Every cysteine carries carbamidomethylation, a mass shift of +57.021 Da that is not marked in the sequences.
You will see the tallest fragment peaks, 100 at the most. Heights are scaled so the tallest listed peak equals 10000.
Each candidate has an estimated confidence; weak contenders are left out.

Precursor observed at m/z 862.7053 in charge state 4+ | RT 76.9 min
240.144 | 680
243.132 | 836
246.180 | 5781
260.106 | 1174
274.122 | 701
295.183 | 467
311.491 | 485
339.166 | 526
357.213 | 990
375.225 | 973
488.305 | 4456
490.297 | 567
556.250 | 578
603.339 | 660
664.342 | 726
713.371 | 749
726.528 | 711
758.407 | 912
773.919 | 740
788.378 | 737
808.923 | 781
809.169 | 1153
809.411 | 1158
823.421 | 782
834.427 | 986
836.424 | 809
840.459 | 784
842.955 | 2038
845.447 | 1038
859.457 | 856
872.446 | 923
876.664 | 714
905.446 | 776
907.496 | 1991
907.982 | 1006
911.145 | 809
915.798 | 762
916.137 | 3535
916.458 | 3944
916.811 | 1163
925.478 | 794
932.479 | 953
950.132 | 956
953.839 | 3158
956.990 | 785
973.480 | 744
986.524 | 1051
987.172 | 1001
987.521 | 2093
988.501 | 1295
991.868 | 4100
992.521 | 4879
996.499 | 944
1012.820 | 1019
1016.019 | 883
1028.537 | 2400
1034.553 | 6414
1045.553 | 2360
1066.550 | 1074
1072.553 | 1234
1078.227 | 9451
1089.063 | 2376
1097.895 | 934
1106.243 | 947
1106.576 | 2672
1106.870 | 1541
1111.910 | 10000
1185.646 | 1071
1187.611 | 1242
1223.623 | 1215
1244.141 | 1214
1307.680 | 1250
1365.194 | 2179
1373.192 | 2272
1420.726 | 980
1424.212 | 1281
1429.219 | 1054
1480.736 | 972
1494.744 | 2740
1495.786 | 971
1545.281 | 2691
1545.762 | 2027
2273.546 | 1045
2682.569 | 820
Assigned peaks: {"246.180": "y2 +VK", "375.225": "y3 +E", "488.305": "y4 +L", "603.339": "y5 +D", "859.457": "y8 +ANA", "988.501": "y9 +E", "842.955": "y15++", "907.496": "y16++ +E", "1045.553": "y18++ +YL", "1089.063": "y19++ +S", "916.137": "y24+++", "953.839": "y25+++ +L", "991.868": "y26+++ +N", "1034.553": "y27+++ +Q", "1078.227": "y28+++ +M", "1111.910": "y29+++ +T", "987.172": "b26+++", "357.213": "y3-H2O", "1307.680": "y23-H2O++", "1365.194": "y24-NH3++", "808.923": "b14-NH3++", "986.524": "b17-H2O++", "260.106": "internal-MQ"}
Sequence: ITMQNLNDRLASYLEKVRALEEANADLEVK with an M+1 precursor
How sure: 85%
Intensity explained: 48%; Order not shown by the fragments: N7-A11, Y13-L14, K16-E21, A23-A25, V29-K30

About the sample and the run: Organism(s): Homo sapiens. The sample: material: urine; method: MStern blot, Q Exactive, 75 min gradient, DDA. For digestion, trypsin was used. Precursor fragmentation: HCD.